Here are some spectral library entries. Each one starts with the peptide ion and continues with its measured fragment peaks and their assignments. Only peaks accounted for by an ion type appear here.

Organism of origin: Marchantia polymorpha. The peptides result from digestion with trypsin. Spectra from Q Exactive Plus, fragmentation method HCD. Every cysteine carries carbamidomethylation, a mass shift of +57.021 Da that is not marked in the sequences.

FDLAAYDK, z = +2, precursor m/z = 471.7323
120.081 1000 "imm. F"
680.359 316 "y6"
567.276 292 "y5"
263.102 285 "b2"
235.107 281 "a2"
795.386 240 "y7"
496.239 216 "y4"
262.139 204 "y2"
425.201 166 "y3"
147.112 114 "y1"
129.102 86 "y1-H2O"
256.165 74 "internal-LAA"
185.128 66 "internal-LA"
371.191 65 "internal-DLAA"
300.154 61 "internal-DLA"
157.133 58 "internal-LA-CO"
136.075 45 "imm. Y"
130.086 43 "y1-NH3"
350.134 41 "internal-AYD"
143.081 40 "internal-AA"
376.185 37 "b3"
421.168 35 "internal-AAYD"
279.097 34 "internal-YD"
229.118 32 "internal-DL"
115.087 29 "internal-AA-CO"
244.129 28 "y2-H2O"
201.123 24 "internal-DL-CO"
777.374 16 "y7-H2O"
306.145 11 "internal-AAY"
Confidence in the match: 0.99

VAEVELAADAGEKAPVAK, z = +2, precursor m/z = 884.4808
1127.601 1000 "y12"
300.155 939 "b3"
1056.565 803 "y11"
414.271 683 "y4"
1240.696 573 "y13"
799.456 514 "y8"
870.507 452 "y9"
985.533 405 "y10"
171.113 377 "b2"
528.267 374 "b5"
218.150 353 "y2"
1369.736 345 "y14"
399.225 337 "b4"
147.113 301 "y1"
485.306 267 "y5"
429.195 255 "internal-AEVE"
129.102 223 "y1-H2O"
685.365 212 "y14²⁺"
735.404 201 "y15²⁺ 13C"
641.347 193 "b6"
734.899 193 "y15²⁺"
1354.670 188 "b14"
712.381 182 "b7"
834.937 157 "y17²⁺"
229.118 143 "internal-EV"
620.844 143 "y13²⁺"
371.229 138 "a4"
613.403 126 "y6"
201.086 120 "internal-AE"
143.117 119 "a2"
413.238 116 "internal-VELA"
342.202 116 "internal-VEL"
211.107 115 "internal-EV-H2O"
201.123 96 "y2-NH3"
898.447 94 "b9"
783.427 93 "b8"
Confidence in the match: 0.99

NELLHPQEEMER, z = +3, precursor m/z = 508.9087
918.397 1000 "y7"
110.071 555 "imm. H"
175.119 462 "y1"
459.703 448 "y7²⁺"
102.055 335 "imm. E"
641.314 299 "y10²⁺"
216.098 294 "a2"
528.233 276 "y8²⁺"
584.775 216 "y9²⁺"
244.092 190 "b2"
519.227 189 "y8-H2O²⁺"
693.285 151 "y5"
364.233 147 "internal-LLH"
435.202 141 "y3"
451.187 109 "y7-NH3²⁺"
821.343 94 "y6"
101.071 90 "imm. Q"
564.241 89 "y4"
104.053 85 "imm. M"
226.082 81 "b2-H2O"
357.176 78 "b3"
304.162 72 "y2"
Confidence in the match: 0.99